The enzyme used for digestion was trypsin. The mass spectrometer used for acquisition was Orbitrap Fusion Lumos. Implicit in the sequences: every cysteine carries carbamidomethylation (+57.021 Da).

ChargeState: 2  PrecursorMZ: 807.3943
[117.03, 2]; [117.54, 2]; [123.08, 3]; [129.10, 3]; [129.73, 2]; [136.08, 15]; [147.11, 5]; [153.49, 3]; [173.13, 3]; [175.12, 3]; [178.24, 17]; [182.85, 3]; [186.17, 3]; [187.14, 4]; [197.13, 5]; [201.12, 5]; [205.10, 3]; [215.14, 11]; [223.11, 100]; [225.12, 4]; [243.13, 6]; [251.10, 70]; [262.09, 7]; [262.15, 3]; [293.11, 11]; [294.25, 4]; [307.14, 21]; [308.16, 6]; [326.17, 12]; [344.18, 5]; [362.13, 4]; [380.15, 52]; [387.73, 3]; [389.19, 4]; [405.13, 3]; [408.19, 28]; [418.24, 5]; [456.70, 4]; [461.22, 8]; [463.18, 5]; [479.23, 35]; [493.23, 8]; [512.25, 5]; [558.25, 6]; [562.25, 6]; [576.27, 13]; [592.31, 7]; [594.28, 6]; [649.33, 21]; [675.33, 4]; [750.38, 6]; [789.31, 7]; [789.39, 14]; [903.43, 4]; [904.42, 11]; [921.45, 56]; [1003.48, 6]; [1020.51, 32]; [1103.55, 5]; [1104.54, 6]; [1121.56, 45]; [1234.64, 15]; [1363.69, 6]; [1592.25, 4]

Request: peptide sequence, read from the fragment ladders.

Converting the precursor at m/z 807.3943 (2+) to neutral mass gives 1612.774 Da.

Take water plus a proton (19.018) as the start and read the y series from the C-terminus:
y1 147.11: +128.09 = K
y2 307.14: +160.03 = C(+57.02)
y3 408.19: +101.05 = T
y4 479.23: +71.04 = A
y5 592.31: +113.08 = L/I
y6 649.33: +57.02 = G
y7 750.38: +101.05 = T
y9 921.45: +171.07 = a gap that fits G + N (order open)
y10 1020.51: +99.06 = V
y11 1121.56: +101.05 = T
y12 1234.64: +113.08 = L/I
y13 1363.69: +129.05 = E
Last y ion to MH+: 250.09 = a gap that fits S + Y (order open)

b series (read from the N-terminus; start 1.007, a proton):
b2 251.10: +250.09 = a gap that fits S + Y (order open)
b3 380.15: +129.05 = E
b4 493.23: +113.08 = L/I
b5 594.28: +101.05 = T

The steps fix [gap 250.09]ELTV[gap 171.07]TGLATCK, where a mass stands for residues that they leave open. L stands for leucine or isoleucine, which have the same mass.

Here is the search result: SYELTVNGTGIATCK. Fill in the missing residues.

The gap of 250.09 is SY, calculated 250.095.
The gap of 171.07 is NG, calculated 171.064.
Its calculated mass is 1612.777 Da, and the precursor gives 1612.774.

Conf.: 0.99
Peak labels: 223.11 (a2) | 251.10 (b2) | 921.45 (y9) | 380.15 (b3) | 1121.56 (y11) | 479.23 (y4) | 1020.51 (y10) | 408.19 (y3) | 649.33 (y6) | 307.14 (y2) | 1234.64 (y12) | 136.08 (imm. Y) | 576.27 (b5-H2O) | 326.17 (int ELT-H2O) | 215.14 (int LT) | 904.42 (y9-NH3) | 293.11 (int YE) | 461.22 (y4-H2O) | 493.23 (b4) | 592.31 (y5) | 262.09 (int TC) | 1003.48 (y10-NH3) | 243.13 (int EL) | 750.38 (y7) | 1363.69 (y13) | 594.28 (b5) | 1104.54 (y11-NH3) | 147.11 (y1) | 1103.55 (y11-H2O) | 344.18 (int ELT) | 201.12 (int TV) | 197.13 (int LT-H2O) | 903.43 (y9-H2O) | 675.33 (b6-H2O) | 225.12 (int EL-H2O) | 362.13 (b3-H2O) | 187.14 (int LT-CO) | 173.13 (int TV-CO) | 129.10 (y1-H2O)